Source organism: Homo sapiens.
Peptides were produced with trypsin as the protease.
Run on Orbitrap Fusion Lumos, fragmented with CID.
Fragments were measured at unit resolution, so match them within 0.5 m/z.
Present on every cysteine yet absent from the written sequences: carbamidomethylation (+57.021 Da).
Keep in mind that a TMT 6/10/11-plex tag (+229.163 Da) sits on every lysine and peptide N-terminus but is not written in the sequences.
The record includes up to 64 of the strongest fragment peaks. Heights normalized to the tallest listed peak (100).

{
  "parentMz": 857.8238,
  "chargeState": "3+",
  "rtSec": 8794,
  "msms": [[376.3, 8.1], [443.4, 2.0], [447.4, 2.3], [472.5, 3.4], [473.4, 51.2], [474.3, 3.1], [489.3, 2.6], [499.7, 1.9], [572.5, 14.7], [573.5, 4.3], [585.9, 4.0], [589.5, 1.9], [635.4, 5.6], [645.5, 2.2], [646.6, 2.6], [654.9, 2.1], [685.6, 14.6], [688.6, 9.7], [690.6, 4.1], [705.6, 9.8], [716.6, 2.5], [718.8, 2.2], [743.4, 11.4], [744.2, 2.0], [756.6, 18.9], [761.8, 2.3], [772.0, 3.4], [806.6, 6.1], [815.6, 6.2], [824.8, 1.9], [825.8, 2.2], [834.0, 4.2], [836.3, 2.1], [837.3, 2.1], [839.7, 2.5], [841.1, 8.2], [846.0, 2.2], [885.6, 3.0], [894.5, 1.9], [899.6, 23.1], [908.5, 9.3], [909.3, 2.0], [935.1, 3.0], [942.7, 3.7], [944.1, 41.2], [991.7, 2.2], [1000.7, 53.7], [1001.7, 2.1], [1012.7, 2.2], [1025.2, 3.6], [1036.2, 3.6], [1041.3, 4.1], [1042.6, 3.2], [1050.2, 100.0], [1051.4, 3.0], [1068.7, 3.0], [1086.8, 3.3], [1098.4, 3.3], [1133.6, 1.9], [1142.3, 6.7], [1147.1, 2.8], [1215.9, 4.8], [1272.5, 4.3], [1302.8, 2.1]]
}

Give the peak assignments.
376.3 y1 | 473.4 y2 | 572.5 y3 | 685.6 y4 | 756.6 y5 | 942.7 y7 | 1086.8 y9 | 1302.8 y11 | 1042.6 b7 | 585.9 b8^2 | 635.4 b9^2 | 743.4 b11^2 | 772.0 b12^2 | 815.6 b13^2 | 908.5 b15^2 | 944.1 b16^2 | 1000.7 b17^2 | 1050.2 b18^2 | 1012.7 y8-17 | 899.6 b15-18^2 | 474.3 y2 13C | 573.5 y3 13C

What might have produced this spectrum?
LNTLAHYQVTDGSSVALVPK
Match confidence: 0.99
Next best: none

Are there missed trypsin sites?
None.